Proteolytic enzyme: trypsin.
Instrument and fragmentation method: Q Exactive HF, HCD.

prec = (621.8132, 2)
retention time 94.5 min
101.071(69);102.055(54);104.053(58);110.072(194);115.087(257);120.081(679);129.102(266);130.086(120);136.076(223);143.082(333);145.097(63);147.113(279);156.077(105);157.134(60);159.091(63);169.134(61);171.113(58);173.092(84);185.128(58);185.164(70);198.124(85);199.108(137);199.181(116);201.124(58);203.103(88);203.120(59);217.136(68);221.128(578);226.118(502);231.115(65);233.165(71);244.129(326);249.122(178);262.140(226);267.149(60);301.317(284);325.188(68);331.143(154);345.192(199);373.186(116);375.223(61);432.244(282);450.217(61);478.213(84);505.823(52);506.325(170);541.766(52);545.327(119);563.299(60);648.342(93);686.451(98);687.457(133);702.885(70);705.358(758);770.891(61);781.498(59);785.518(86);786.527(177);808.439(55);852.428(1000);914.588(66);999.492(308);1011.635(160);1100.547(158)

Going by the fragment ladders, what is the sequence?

The precursor is at m/z 621.8132, its charge is 2+, and its neutral mass is 1241.612 Da.

Start at 19.018 (water plus a proton) and follow the y series from the C-terminus:
y1 147.113: +128.095 = K
y2 262.140: +115.027 = D
y3 375.223: +113.083 = L/I
y4 432.244: +57.021 = G
y5 545.327: +113.083 = L/I
y6 648.342: +103.015 = C
y7 705.358: +57.016 = G
y8 852.428: +147.070 = F
y9 999.492: +147.064 = F
y10 1100.547: +101.055 = T
Last y -> MH+ (whole peptide): 142.07 = tentatively A + A

b series, read from the N-terminus, beginning at a proton (1.007):
b2 143.082: +142.075 = tentatively A + A
b3 244.129: +101.047 = T

So far the sequence reads <gap 142.075>TFFGCLGLDK, with masses in place of the unread parts. L stands for leucine or isoleucine, which have the same mass.

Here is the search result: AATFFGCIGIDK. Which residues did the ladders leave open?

142.075: AA, 142.074 by calculation
The whole peptide comes to 1241.611 Da, against 1241.612 measured.

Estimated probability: 99%
Fragment ions:
- 115.087: a2
- 120.081: immonium F
- 129.102: y1-H2O
- 130.086: y1-NH3
- 143.082: b2
- 145.097: int. AT-CO
- 147.113: y1
- 171.113: int. IG
- 173.092: int. AT
- 221.128: int. TF-CO
- 226.118: b3-H2O
- 231.115: int. TF-H2O
- 244.129: b3
- 249.122: int. TF
- 262.140: y2
- 331.143: int. GCIG
- 373.186: b4-H2O
- 375.223: y3
- 432.244: y4
- 541.766: y10-H2O²⁺
- 545.327: y5
- 648.342: y6
- 705.358: y7
- 852.428: y8
- 999.492: y9
- 1100.547: y10